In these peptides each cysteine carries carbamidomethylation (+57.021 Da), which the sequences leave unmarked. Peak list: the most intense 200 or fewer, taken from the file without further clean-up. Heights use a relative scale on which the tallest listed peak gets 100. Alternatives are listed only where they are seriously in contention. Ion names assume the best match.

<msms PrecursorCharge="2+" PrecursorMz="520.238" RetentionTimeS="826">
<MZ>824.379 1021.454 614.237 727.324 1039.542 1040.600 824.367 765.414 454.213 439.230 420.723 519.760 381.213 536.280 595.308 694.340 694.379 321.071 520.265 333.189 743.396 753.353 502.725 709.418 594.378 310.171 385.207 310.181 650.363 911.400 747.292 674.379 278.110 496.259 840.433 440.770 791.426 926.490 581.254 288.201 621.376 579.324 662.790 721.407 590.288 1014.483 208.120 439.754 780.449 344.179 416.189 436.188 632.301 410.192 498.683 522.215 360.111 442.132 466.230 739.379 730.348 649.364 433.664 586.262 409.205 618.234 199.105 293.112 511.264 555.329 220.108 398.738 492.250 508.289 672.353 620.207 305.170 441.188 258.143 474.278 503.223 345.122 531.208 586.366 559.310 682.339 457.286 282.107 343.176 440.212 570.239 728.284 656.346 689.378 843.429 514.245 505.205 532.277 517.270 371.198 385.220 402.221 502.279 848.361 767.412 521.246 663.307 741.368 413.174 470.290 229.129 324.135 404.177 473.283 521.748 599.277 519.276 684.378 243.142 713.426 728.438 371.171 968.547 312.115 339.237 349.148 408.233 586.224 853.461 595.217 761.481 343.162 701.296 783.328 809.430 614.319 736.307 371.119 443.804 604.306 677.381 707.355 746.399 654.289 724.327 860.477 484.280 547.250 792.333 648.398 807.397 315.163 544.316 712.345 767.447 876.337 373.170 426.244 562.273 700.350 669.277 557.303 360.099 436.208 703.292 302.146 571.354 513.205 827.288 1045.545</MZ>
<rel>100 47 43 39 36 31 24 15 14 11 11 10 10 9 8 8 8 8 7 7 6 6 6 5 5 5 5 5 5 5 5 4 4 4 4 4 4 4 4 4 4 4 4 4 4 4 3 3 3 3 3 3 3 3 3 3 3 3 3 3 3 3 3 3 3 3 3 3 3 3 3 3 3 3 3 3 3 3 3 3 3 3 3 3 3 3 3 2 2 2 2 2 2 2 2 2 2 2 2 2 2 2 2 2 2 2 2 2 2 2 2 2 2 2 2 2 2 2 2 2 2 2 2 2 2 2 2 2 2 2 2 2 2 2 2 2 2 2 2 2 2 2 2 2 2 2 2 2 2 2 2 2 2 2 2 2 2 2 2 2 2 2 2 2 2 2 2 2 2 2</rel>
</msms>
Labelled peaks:
  454.213 y_3 +CFK
  614.237 y_4 +C
  727.324 y_5 +L
  824.379 y_6 +P
  911.400 y_7 +S
  586.262 b_5
  404.177 y_6-17^2
  409.205 b_4-17
  728.284 b_6-18
  876.337 b_7-17
  371.171 internal PLC
Shortlist:
1) QSPLCCFK (99%)
Mods: only the fixed ones | Molecular formula: C44H70N12O13S2 | Theoretical neutral mass: 1038.4627 Da | Bond coverage: 5 of 7 | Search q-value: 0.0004 | Source protein: Glycosyltransferase (Amuc_0944, B2UQP1) | Neutral mass: 1038.461 Da

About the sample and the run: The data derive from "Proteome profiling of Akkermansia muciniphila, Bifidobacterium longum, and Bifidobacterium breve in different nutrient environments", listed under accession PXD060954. Sample source (organism): Akkermansia muciniphila ATCC BAA-835. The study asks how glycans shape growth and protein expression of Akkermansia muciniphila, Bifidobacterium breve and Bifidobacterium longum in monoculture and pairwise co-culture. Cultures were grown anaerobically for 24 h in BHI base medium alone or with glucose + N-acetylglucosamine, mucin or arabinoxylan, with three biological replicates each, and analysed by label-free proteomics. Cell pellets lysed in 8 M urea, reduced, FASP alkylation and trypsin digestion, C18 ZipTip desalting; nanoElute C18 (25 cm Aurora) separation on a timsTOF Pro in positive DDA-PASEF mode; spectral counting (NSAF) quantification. The enzyme used for digestion was trypsin. The instrument was timsTOF Pro.